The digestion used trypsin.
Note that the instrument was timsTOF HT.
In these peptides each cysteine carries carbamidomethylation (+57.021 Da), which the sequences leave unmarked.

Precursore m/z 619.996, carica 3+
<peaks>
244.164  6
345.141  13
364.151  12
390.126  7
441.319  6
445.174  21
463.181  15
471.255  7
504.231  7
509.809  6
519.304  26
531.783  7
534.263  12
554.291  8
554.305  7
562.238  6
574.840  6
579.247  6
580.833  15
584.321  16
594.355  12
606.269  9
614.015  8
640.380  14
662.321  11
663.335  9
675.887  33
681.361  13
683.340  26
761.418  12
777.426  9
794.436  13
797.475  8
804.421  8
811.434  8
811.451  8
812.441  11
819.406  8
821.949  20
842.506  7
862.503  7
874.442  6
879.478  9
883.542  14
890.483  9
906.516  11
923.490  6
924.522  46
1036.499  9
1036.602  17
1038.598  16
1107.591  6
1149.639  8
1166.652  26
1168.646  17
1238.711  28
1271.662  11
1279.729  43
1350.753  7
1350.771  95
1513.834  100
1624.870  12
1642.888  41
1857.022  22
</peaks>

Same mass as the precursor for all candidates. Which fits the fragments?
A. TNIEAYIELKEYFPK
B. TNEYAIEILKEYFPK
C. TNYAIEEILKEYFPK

Choice B, TNEYAIEILKEYFPK. How many b and y ions match? 8 for A, 16 for B and 9 for C.

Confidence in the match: firm, 99%
Identified fragments: 244.164 y2; 345.141 b3; 364.151 int(EYA); 519.304 y8^2; 554.291 y4; 579.247 b5; 640.380 y10^2; 675.887 y11^2; 683.340 y5; 811.434 y6; 821.949 y13^2; 906.516 y7-H2O; 924.522 y7; 1149.639 y9-NH3; 1166.652 y9; 1279.729 y10; 1350.771 y11; 1513.834 y12; 1624.870 y13-H2O; 1642.888 y13